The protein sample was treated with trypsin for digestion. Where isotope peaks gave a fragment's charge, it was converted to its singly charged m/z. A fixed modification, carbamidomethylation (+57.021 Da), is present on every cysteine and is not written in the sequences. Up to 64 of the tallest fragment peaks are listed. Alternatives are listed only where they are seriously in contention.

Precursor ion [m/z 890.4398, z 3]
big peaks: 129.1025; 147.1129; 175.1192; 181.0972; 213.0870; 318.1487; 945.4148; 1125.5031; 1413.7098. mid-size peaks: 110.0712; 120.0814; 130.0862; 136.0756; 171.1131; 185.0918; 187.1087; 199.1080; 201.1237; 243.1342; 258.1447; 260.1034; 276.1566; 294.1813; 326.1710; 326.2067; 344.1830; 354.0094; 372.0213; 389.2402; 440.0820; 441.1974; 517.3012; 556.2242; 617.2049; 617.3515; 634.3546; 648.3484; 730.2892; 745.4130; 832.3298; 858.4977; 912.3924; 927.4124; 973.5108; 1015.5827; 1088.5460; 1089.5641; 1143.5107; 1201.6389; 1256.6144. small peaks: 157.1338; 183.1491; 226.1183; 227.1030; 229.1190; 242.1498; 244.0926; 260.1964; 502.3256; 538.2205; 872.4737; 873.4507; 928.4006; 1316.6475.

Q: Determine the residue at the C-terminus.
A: K, that is, lysine.

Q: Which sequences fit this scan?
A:
1) KSPDSSDDIPTIPDLDDLQDILEK (99%)

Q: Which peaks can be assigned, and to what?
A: {"y1": 147.1129, "y2": 276.1566, "y3": 389.2402, "y4": 502.3256, "y5": 617.3515, "y6": 745.4130, "y7": 858.4977, "y8": 973.5108, "y9": 1088.5460, "y10": 1201.6389, "y11": 1316.6475, "y12": 1413.7098, "b8": 832.3298, "b9": 945.4148, "b11": 1143.5107, "b12": 1256.6144, "y1-H2O": 129.1025, "y1-NH3": 130.0862, "y2-H2O": 258.1447, "b2-NH3": 199.1080, "b9-H2O": 927.4124, "b9-NH3": 928.4006, "b11-H2O": 1125.5031, "SP internal": 185.0918, "DI-CO internal": 201.1237, "PD internal": 213.0870, "DI internal": 229.1190, "LQ internal": 242.1498, "LE internal": 243.1342, "QD internal": 244.0926, "DIP internal": 326.1710, "DDIP internal": 441.1974, "PDLDD internal": 556.2242, "PDSSDD internal": 617.2049}

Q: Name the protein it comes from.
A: SFRICE_003472 (LOC118265461, A0A2H1VZJ7, Spodoptera frugiperda), residues 33 to 56; number of other genes with the same peptide: 1.

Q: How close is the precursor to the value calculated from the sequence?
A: The mass error is +0.3 ppm, as the calculated m/z is 890.4395.

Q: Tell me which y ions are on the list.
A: y1, y2, y3, y4, y5, y6, y7, y8, y9, y10, y11 and y12.